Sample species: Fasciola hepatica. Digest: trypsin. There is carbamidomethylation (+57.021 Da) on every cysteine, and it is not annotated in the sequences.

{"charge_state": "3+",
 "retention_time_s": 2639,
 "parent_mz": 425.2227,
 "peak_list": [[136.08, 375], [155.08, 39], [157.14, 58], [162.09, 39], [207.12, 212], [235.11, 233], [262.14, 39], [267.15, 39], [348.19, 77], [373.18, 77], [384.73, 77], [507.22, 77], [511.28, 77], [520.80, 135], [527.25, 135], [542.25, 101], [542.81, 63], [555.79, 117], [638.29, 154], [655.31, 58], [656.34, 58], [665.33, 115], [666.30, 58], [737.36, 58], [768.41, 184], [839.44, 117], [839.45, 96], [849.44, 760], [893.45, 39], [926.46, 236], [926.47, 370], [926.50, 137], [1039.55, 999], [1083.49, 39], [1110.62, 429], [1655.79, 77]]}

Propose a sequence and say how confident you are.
{"YALSALQHQDK": 0.99}

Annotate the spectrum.
136.08 = imm Y | 207.12 = a2 | 235.11 = b2 | 262.14 = y2 | 348.19 = b3 | 373.18 = y3-NH3 | 511.28 = y9-H2O++ | 527.25 = y4 | 555.79 = y10++ | 638.29 = y5-NH3 | 655.31 = y5 | 768.41 = y6 | 839.44 = y7 | 926.47 = y8 | 1039.55 = y9

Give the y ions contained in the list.
y2, y4, y5, y6, y7, y8, y9 and y10.

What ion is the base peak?
Peak m/z 1039.55 -> y9: the last 9 residues (LSALQHQDK), charge 1+.

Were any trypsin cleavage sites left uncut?
None were missed.

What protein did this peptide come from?
Vacuolar protein sorting-associated protein VTA1 (D915_008462, A0A4E0RIK4), residues 239 to 249.